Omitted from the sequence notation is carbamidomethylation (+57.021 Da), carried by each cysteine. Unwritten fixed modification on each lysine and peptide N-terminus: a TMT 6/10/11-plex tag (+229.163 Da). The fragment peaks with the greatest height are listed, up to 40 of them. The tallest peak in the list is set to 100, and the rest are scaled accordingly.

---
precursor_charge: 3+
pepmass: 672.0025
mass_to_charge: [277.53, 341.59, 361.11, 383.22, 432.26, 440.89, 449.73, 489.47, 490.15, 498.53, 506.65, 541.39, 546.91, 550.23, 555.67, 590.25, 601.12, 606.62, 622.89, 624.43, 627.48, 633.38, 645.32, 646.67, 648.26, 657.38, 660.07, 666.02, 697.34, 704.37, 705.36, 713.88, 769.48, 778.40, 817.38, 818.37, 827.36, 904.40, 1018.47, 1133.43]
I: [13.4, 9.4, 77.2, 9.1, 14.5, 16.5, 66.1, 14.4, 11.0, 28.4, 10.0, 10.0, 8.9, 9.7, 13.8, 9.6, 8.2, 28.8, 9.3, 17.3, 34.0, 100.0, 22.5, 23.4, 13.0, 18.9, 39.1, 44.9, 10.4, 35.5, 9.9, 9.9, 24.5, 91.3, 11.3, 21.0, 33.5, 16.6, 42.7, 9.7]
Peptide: RVS[Phospho]QTDNSITLEWR [confident]
Mods: phosphorylation on S3
Monoisotopic mass: 2012.9884 Da
Error: -1.3 ppm
Explained intensity: 60%
Order not shown by the fragments: R1-T5, T10-L11, W13-R14
Fragment matches:
* 361.11 = y2 +WR
* 490.15 = y3 +E
* 704.37 = y5 +TL
* 817.38 = y6 +I
* 904.40 = y7 +S
* 1018.47 = y8 +N
* 1133.43 = y9 +D
* 555.67 = b7++
* 827.36 = b12++
* 277.53 = b3-H3PO4++
* 341.59 = b4-H3PO4++
* 449.73 = b6-H3PO4++
* 506.65 = b7-H3PO4++
* 546.91 = b7-H2O++
* 550.23 = b8-H3PO4++
* 590.25 = b8-H2O++
* 657.38 = b10-H3PO4++
* 697.34 = b10-H2O++
* 713.88 = b11-H3PO4++
* 778.40 = b12-H3PO4++
* 818.37 = b12-H2O++
* 624.43 = a3
* 666.02 = prec-H2O+++
* 705.36 = y5 iso1

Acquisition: Sample: Homo sapiens. Recorded for this sample: material: liver biopsy; clinical group: chronic hepatitis C virus infection; treatment: before and after direct-acting antiviral therapy mixed in TMT plex. The data come from Orbitrap Fusion. The fragment scans are low resolution (about ±0.5 m/z).